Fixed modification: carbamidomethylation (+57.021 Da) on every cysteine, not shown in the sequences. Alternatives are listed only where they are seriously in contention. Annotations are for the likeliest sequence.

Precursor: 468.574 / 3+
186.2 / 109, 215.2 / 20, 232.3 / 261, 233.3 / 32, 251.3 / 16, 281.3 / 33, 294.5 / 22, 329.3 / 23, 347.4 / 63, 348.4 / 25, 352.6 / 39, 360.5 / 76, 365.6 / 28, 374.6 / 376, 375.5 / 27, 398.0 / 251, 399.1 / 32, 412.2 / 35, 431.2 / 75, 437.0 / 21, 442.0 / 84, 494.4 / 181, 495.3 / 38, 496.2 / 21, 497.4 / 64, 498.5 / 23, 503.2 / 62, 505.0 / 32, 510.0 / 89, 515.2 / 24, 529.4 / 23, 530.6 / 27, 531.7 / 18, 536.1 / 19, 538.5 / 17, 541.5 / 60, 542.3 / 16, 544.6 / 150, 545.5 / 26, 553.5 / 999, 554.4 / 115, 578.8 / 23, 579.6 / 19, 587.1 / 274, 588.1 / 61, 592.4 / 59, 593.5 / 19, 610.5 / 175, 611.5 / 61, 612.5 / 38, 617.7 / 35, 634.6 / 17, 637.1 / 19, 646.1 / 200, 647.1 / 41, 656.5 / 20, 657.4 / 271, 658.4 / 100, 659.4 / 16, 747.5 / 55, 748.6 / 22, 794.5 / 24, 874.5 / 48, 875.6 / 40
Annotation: 374.6: b6++ or y3+, 657.4: y6+, 398.0: y7++, 610.5: b5+, 658.4: y6+ isotope, 611.5: b5+ isotope, 592.4: b5-H2O+, 747.5: b6+, 794.5: y7+, 329.3: y6++, 748.6: b6+ isotope, 593.5: b5-H2O+ isotope
Best match: MDYTVHGILQAR (confidence 85%)
Modifications: none
Elemental formula: C61H98N18O18S
Calculated mass: 1402.7027 Da
Stretches of unproven order: M1-V5, G7-R12

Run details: The sample was obtained from Bos taurus. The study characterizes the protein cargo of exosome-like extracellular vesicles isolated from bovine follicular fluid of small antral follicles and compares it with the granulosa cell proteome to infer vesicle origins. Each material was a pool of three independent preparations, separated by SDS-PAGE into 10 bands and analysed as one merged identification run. Conditions of this sample: material: follicular fluid extracellular vesicles; setting: small antral follicles 3-6 mm; extract: SDS-PAGE 10 bands, in-gel trypsin digest. Digest: trypsin. Analysis was carried out on LTQ Orbitrap Velos. Expect fragment mass errors of up to 0.5 m/z.